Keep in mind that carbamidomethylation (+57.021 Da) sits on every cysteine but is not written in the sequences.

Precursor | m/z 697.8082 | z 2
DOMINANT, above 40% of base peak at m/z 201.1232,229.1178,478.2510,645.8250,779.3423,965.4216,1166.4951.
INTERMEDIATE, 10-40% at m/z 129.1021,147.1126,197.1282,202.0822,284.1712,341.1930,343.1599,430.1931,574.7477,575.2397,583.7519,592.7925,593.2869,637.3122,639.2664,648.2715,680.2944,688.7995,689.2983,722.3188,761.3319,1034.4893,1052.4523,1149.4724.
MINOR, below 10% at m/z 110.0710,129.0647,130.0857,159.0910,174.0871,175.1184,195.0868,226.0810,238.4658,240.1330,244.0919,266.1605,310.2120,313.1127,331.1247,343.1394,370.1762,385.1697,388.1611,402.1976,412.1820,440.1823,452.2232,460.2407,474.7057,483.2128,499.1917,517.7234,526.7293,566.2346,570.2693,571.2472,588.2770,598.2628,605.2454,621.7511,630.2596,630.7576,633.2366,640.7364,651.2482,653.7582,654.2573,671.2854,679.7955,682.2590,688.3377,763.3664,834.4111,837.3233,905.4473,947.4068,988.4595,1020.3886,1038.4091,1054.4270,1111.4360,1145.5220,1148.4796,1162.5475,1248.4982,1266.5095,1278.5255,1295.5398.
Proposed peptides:
- VENSWGEDHGHK (99%)
PTMs: none
Formula: C59H83N19O21
Theoretical neutral mass: 1393.6011 Da
Precursor mass error: +0.5 ppm
Share of listed intensity explained: 71%
Source protein: Bleomycin hydrolase (BLMH, Q13867)
Location: 394-405
Organism: Homo sapiens
Ions assigned:
* 110.07 = H immonium
* 129.10 = y1-H2O
* 130.09 = y1-NH3
* 147.11 = y1
* 159.09 = W immonium
* 174.09 = NS-CO internal
* 195.09 = HG internal
* 201.12 = a2
* 202.08 = NS internal
* 226.08 = EN-H2O internal
* 229.12 = b2
* 244.09 = EN internal
* 266.16 = y2-H2O
* 284.17 = y2
* 313.11 = ENS-H2O internal
* 331.12 = ENS internal
* 341.19 = y3
* 343.16 = b3
* 388.16 = NSW internal
* 402.20 = a4
* 412.18 = b4-H2O
* 430.19 = b4
* 460.24 = y4-H2O
* 474.71 = y8-NH3++
* 478.25 = y4
* 483.21 = y8++
* 517.72 = y9-H2O++
* 526.73 = y9++
* 574.75 = y10-H2O++
* 575.24 = y10-NH3++
* 583.75 = y10++
* 598.26 = b5-H2O
* 639.27 = y11-H2O++
* 648.27 = y11++
* 688.80 = p-H2O++
* 689.30 = p-NH3++
* 722.32 = y6
* 761.33 = y7-H2O
* 779.34 = y7
* 947.41 = y8-H2O
* 965.42 = y8
* 1052.45 = y9
* 1054.43 = b9
* 1111.44 = b10
* 1148.48 = y10-H2O
* 1149.47 = y10-NH3
* 1166.50 = y10
* 1248.50 = b11
* 1295.54 = y11

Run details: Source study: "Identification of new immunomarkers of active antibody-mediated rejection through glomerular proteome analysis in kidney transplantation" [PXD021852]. The sample material stems from Homo sapiens. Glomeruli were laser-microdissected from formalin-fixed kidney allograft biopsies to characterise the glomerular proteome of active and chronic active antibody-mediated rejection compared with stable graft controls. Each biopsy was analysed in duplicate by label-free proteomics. Experimental condition: material: laser-microdissected glomeruli from FFPE kidney allograft biopsy. For digestion, trypsin was used. The peptides were measured on Orbitrap Fusion Lumos.